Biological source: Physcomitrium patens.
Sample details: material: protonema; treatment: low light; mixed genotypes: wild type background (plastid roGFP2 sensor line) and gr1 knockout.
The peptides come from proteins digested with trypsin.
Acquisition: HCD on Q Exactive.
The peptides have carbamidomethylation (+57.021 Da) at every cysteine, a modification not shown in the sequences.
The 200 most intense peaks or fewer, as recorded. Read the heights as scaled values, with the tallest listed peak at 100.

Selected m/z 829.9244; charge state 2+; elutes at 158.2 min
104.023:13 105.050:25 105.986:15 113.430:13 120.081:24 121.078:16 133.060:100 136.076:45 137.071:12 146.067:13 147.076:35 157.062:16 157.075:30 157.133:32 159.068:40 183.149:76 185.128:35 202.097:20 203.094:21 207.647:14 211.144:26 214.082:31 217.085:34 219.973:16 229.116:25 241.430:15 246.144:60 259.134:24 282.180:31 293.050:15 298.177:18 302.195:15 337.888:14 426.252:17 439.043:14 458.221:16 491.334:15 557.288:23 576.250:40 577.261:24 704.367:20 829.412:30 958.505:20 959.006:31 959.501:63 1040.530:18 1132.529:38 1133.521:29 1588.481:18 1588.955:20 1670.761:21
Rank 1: LASGEVFGQDQPIALN
P(correct): 90%
PTMs: none | Elemental formula: C73H115N19O25 | Error: +1.9 ppm | Share of listed intensity explained: 29% | Backbone bonds with an ion: 7 of 15 | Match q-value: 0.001
Assignments: 120.08 Imm-F, 133.06 y1, 157.13 a2, 185.13 b2, 229.12 y2-NH3, 246.14 y2, 282.18 PIA internal, 458.22 b5, 557.29 b6, 704.37 b7, 1132.53 b11